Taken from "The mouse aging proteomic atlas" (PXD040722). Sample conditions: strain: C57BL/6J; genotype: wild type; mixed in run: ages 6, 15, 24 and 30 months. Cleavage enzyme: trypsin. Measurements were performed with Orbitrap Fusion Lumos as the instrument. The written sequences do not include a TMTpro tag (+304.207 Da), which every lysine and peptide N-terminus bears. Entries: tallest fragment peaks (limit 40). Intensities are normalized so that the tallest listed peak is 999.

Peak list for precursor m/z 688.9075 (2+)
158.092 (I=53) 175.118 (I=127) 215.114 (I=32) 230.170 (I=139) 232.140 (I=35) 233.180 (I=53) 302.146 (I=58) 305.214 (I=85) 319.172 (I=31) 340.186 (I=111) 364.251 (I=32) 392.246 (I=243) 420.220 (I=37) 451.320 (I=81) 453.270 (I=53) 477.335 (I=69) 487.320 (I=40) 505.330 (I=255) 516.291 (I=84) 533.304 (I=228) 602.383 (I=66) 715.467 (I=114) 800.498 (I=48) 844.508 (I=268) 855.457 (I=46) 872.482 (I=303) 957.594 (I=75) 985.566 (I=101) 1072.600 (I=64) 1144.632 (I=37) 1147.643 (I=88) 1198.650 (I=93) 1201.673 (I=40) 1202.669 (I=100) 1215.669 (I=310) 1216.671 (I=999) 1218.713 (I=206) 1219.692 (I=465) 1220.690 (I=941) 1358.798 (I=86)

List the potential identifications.
* SLPLEITSGR [0.99]

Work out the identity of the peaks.
y_1 at 175.12, y_2 at 232.14, y_3 at 319.17, y_4 at 420.22, y_5 at 533.30, y_8 at 872.48, y_9 at 985.57, b_1 at 392.25, b_2 at 505.33, b_3 at 602.38, b_4 at 715.47, b_5 at 844.51, b_6 at 957.59, y_1-NH3 at 158.09, y_2-NH3 at 215.11, y_3-NH3 at 302.15, y_8-NH3 at 855.46, b_2-H2O at 487.32, a_1 at 364.25, a_2 at 477.34, int PLE at 340.19, int LPLE at 453.27, tag ion at 305.21